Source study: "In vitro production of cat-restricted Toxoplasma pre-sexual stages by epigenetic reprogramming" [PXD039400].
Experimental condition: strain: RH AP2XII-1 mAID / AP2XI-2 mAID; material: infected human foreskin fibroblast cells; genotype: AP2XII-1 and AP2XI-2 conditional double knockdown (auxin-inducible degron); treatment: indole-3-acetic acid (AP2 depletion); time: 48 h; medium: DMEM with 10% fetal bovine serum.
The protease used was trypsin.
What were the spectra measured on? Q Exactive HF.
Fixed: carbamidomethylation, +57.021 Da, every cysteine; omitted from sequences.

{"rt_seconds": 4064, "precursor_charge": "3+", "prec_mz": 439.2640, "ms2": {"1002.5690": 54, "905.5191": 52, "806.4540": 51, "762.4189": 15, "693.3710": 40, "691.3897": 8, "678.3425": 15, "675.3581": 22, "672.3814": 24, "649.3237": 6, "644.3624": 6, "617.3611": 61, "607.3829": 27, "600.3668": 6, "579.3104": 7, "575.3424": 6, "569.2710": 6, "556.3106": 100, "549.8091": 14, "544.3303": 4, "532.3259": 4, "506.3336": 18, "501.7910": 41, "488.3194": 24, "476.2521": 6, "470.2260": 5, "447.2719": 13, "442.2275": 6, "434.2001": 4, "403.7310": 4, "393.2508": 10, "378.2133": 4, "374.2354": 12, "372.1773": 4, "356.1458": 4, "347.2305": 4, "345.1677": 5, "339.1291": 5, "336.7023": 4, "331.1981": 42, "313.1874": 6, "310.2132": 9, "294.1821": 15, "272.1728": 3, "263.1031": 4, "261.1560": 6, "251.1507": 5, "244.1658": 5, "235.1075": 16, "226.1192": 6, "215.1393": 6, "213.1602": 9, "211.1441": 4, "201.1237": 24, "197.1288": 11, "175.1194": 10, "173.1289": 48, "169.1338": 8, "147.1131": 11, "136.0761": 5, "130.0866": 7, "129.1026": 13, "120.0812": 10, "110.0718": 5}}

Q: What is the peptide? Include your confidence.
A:
1) TVLPVLHPQPSK, probability 0.99

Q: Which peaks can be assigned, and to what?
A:
H immonium: 110.0718
y1-18: 129.1026
y1-17: 130.0866
y1: 147.1131
int. PV-28: 169.1338
a2: 173.1289
int. PV: 197.1288
b2: 201.1237
int. LP: 211.1441
int. VL: 213.1602
int. PQ: 226.1192
int. LH: 251.1507
int. VLP: 310.2132
y3-18: 313.1874
y3: 331.1981
b4-18: 393.2508
y7^2+: 403.7310
y4-17: 442.2275
int. PVLH: 447.2719
y9^2+: 501.7910
y5: 556.3106
int. PVLHPQ: 672.3814
y6-18: 675.3581
y6: 693.3710
y7: 806.4540
y8: 905.5191
y9: 1002.5690

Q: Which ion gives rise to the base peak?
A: That peak, m/z 556.3106, is y5: the last 5 residues (PQPSK), charge 1+.

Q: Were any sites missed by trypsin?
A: No, none.

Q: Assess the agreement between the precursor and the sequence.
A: +3.2 ppm, based on a calculated m/z of 439.2626.